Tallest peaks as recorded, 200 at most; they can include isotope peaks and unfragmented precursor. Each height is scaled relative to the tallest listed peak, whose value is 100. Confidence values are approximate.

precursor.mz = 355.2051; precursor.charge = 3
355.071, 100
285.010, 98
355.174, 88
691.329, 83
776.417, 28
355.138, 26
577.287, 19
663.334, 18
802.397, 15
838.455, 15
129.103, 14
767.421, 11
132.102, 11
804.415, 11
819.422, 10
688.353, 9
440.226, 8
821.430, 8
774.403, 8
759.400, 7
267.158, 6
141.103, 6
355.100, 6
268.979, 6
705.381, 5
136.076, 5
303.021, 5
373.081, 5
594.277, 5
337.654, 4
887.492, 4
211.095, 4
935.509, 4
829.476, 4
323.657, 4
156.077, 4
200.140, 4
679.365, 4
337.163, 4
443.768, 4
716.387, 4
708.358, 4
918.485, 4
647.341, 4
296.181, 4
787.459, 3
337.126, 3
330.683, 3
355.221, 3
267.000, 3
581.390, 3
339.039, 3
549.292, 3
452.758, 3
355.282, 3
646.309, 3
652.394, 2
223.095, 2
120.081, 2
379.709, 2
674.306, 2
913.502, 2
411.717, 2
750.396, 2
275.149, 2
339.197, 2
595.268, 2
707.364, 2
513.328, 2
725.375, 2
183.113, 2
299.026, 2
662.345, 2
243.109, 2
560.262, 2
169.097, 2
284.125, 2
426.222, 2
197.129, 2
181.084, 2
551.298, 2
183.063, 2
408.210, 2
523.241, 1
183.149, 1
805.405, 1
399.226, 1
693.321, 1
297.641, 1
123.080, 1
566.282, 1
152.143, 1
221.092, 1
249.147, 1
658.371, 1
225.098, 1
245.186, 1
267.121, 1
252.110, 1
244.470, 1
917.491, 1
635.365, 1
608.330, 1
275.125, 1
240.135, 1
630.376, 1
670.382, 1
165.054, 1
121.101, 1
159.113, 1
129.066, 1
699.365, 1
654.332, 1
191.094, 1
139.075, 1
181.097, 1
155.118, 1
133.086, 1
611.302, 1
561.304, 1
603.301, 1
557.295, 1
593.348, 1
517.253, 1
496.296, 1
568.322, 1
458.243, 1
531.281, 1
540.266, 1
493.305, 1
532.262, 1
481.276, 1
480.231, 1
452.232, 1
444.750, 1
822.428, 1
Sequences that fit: unknown
Neutral mass: 1062.593 Da

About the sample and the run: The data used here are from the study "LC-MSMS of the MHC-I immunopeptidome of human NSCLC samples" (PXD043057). The biological material was derived from Homo sapiens. Conditions of this sample: material: lung tumor tissue; clinical group: non-small cell lung carcinoma; extract: MHC class I immunoprecipitation (W6/32), eluted peptides. Data were acquired on peptides that had not been treated with a protease. The data come from orbitrap.